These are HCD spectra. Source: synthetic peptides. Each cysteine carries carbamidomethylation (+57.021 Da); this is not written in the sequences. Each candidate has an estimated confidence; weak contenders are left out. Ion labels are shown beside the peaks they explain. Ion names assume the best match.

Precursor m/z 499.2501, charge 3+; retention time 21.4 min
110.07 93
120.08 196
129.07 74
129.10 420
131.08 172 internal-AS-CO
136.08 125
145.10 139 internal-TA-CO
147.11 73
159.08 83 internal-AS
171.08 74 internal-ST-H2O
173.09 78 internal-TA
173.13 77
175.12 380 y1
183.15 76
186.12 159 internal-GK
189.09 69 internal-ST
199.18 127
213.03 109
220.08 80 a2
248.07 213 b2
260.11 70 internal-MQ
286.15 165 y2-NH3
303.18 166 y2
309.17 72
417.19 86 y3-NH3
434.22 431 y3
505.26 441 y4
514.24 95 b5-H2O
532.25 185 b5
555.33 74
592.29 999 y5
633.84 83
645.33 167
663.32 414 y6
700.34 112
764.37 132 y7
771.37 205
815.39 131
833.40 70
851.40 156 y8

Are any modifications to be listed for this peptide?
Modifications to report: none.

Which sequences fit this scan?
SCGKVLSTASAMQR
Assignment confidence: 99%
Competing matches: n/a

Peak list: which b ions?
b2 and b5.

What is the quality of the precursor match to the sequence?
That is an error of +0.1 ppm, since the calculated m/z is 499.2500.

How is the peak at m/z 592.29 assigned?
The identity of the m/z 592.29 peak is y5: the last 5 residues (SAMQR), charge 1+.